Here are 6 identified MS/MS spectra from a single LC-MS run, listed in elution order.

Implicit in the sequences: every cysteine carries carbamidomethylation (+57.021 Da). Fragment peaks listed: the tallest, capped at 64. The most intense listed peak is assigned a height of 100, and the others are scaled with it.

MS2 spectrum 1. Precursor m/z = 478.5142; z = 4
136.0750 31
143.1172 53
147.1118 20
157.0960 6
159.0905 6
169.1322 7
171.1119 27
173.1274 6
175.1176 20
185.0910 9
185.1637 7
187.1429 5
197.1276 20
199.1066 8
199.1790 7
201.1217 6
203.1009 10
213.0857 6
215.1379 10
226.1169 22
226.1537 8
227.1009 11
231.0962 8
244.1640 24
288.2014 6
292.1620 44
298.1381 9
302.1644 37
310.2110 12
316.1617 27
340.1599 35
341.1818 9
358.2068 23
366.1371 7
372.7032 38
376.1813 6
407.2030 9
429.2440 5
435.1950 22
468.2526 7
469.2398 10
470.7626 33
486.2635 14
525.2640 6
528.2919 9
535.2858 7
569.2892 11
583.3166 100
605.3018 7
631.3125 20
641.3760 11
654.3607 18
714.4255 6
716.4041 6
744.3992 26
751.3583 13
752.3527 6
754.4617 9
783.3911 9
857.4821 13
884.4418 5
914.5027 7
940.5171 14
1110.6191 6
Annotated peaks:
m/z 143.1172: a2
m/z 147.1118: y1
m/z 171.1119: b2
m/z 226.1537: y2-H2O
m/z 244.1640: y2
m/z 292.1620: y5^2
m/z 298.1381: int. APE
m/z 310.2110: int. PVL
m/z 340.1599: int. PQN
m/z 341.1818: y3-NH3
m/z 358.2068: y3
m/z 435.1950: int. PEAH
m/z 468.2526: y4-H2O
m/z 469.2398: y4-NH3
m/z 486.2635: y4
m/z 583.3166: y5
m/z 605.3018: b6
m/z 631.3125: int. PEAHPV
m/z 783.3911: y7
m/z 884.4418: y8
m/z 914.5027: b9
m/z 1110.6191: y10
Match: VAPEAHPVLLTEAPQNPK (very high, 99%)
Calculated mass: 1910.0262 Da
Bond coverage: 11 of 17
Observed mass: 1910.028 Da

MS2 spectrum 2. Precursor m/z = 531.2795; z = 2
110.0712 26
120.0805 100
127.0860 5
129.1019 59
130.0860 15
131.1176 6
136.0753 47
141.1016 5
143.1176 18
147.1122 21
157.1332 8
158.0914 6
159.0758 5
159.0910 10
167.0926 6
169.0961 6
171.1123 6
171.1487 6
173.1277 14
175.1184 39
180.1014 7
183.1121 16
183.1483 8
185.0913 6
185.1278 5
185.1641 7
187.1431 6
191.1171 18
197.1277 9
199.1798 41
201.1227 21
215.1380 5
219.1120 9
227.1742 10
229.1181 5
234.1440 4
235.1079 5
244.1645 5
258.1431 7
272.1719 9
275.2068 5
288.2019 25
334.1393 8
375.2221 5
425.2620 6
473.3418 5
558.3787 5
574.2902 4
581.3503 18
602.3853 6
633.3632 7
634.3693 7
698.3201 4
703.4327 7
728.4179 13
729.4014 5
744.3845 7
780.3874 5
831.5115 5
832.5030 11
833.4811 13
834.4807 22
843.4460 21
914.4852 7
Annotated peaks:
m/z 110.0712: imm H
m/z 120.0805: imm F
m/z 158.0914: y1-NH3
m/z 175.1184: y1
m/z 191.1171: a2
m/z 219.1120: b2
m/z 334.1393: b3
m/z 425.2620: y3
m/z 581.3503: y5
m/z 728.4179: y6
m/z 843.4460: y7
m/z 914.4852: y8
Match: FADFGVLHR (very high, 98%)
Calculated mass: 1060.5454 Da
Bond coverage: 6 of 8
Taxon: Phaeodactylum tricornutum
Observed mass: 1060.544 Da

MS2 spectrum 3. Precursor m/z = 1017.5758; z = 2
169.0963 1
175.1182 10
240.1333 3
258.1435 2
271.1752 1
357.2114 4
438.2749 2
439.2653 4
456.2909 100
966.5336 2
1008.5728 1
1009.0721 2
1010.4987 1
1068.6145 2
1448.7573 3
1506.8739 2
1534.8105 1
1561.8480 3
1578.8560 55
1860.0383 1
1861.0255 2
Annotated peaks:
m/z 169.0963: int. PA
m/z 175.1182: y1
m/z 240.1333: b3-H2O
m/z 258.1435: b3
m/z 271.1752: y2-NH3
m/z 357.2114: b4
m/z 439.2653: y4-NH3
m/z 456.2909: y4
m/z 966.5336: y9
m/z 1008.5728: precursor-H2O^2
m/z 1009.0721: precursor-H2O^2 13C
m/z 1068.6145: b11
m/z 1448.7573: y14-NH3
m/z 1578.8560: b16
m/z 1860.0383: b19
Match: ASVVVIGATNRPNAIDPALR (high, 90%)
Calculated mass: 2033.1382 Da
Bond coverage: 5 of 19
Taxon: Phaeodactylum tricornutum
Observed mass: 2033.137 Da

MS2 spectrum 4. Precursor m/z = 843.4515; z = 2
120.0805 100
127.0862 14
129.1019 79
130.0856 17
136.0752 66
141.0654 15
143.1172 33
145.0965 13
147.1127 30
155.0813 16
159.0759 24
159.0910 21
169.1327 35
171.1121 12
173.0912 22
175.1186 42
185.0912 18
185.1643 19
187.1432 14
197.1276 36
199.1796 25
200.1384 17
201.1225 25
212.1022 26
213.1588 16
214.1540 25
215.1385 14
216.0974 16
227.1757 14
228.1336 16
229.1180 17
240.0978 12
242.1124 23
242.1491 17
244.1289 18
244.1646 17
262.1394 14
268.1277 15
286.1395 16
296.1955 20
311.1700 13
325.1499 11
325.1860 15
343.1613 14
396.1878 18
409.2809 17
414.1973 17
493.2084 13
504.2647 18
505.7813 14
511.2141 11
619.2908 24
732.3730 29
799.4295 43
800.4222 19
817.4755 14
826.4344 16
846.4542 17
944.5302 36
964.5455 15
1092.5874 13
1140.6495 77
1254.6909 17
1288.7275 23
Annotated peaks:
m/z 129.1019: y1-H2O
m/z 130.0856: y1-NH3
m/z 145.0965: a2
m/z 147.1127: y1
m/z 155.0813: b2-H2O
m/z 173.0912: b2
m/z 212.1022: b3-H2O
m/z 244.1289: y2-H2O
m/z 262.1394: y2
m/z 296.1955: int. PVV
m/z 311.1700: int. NPV
m/z 409.2809: int. PVVL
m/z 414.1973: b5-H2O
m/z 504.2647: y4
m/z 619.2908: y5
m/z 732.3730: y6
m/z 944.5302: y8
m/z 1140.6495: y10
m/z 1254.6909: y11
Match: ATGTTNPVVLIDEIDK (very high, 99%)
Calculated mass: 1684.8883 Da
Bond coverage: 9 of 15
Taxon: Phaeodactylum tricornutum
Observed mass: 1684.888 Da

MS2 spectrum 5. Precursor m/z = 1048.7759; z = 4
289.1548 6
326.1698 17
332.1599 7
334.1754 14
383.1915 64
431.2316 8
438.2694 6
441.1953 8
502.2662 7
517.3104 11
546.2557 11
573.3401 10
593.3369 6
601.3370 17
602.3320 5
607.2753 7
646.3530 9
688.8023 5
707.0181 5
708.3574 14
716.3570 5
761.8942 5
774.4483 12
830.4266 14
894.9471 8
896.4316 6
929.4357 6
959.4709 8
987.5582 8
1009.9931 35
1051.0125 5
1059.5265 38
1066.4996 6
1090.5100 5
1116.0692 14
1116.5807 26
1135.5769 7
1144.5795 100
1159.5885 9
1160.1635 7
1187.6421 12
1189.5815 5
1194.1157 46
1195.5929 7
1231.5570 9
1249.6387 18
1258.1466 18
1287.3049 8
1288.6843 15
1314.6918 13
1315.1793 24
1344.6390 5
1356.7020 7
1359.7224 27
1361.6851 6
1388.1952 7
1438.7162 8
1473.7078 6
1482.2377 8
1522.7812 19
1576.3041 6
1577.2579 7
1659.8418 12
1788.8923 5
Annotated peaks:
m/z 326.1698: int. DPL
m/z 332.1599: int. YPA
m/z 334.1754: b3
m/z 383.1915: int. PAVD
m/z 431.2316: b4
m/z 441.1953: int. DPLD
m/z 502.2662: b5
m/z 517.3104: y4
m/z 573.3401: a6
m/z 601.3370: b6
m/z 646.3530: y5
m/z 716.3570: b7
m/z 761.8942: y13^2
m/z 774.4483: y6
m/z 830.4266: y14^2
m/z 894.9471: y15^2
m/z 959.4709: y16^2
m/z 987.5582: y8
m/z 1009.9931: y17^2
m/z 1051.0125: y18-NH3^2
m/z 1059.5265: y18^2
m/z 1116.0692: y19^2
m/z 1116.5807: y19^2 13C
m/z 1135.5769: y20-H2O^2
m/z 1144.5795: y20^2
m/z 1159.5885: y31^3
m/z 1187.6421: y10
m/z 1194.1157: y21^2
m/z 1249.6387: y22-NH3^2
m/z 1258.1466: y22^2
m/z 1288.6843: y11
m/z 1314.6918: y23^2
m/z 1359.7224: y12
m/z 1388.1952: y24^2
m/z 1438.7162: y25^2
m/z 1482.2377: y26^2
m/z 1522.7812: y13
m/z 1576.3041: y28^2
m/z 1659.8418: y14
m/z 1788.8923: y15
Match: GIYPAVDPLDSTSTM(+15.99)LQVGIVTEEHYATAENVKETLQR (very high, 99%)
Calculated mass: 4191.0682 Da
Bond coverage: 27 of 37
Taxon: Phaeodactylum tricornutum
Observed mass: 4191.074 Da

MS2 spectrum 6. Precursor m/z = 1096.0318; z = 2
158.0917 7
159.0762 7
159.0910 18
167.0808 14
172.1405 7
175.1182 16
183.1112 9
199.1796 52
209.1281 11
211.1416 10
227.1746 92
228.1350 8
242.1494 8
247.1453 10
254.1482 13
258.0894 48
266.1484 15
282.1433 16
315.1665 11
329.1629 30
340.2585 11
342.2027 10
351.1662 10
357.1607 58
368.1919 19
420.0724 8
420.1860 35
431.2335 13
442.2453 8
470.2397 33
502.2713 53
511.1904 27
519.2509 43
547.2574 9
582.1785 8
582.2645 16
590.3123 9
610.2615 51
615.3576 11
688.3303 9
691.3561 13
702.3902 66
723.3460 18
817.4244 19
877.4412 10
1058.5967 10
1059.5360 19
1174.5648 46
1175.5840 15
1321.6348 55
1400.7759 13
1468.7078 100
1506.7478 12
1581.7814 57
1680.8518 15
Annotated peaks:
m/z 158.0917: y1-NH3
m/z 175.1182: y1
m/z 258.0894: int. PC
m/z 351.1662: b4
m/z 357.1607: int. PCV
m/z 431.2335: y3
m/z 470.2397: int. PCVL
m/z 502.2713: y4
m/z 511.1904: b5
m/z 582.2645: a6
m/z 610.2615: b6
m/z 615.3576: y5
m/z 702.3902: y6
m/z 723.3460: b7
m/z 1059.5360: y9
m/z 1174.5648: y10
m/z 1321.6348: y11
m/z 1468.7078: y12
m/z 1581.7814: y13
m/z 1680.8518: y14
Match: (-17.03)-QAAPCVLFFDELDSIAQQR (very high, 99%)
Calculated mass: 2190.0416 Da
Bond coverage: 12 of 18
Taxon: Phaeodactylum tricornutum
Observed mass: 2190.049 Da

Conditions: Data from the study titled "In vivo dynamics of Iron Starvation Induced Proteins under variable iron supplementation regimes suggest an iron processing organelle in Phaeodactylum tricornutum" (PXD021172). Sampled organism(s): Phaeodactylum tricornutum. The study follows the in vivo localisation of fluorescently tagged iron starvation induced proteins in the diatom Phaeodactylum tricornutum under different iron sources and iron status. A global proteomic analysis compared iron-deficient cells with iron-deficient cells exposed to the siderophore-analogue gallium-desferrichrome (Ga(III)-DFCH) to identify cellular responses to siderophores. Sample conditions: material: cells. Digestion was done with trypsin. MS used: Q Exactive Plus.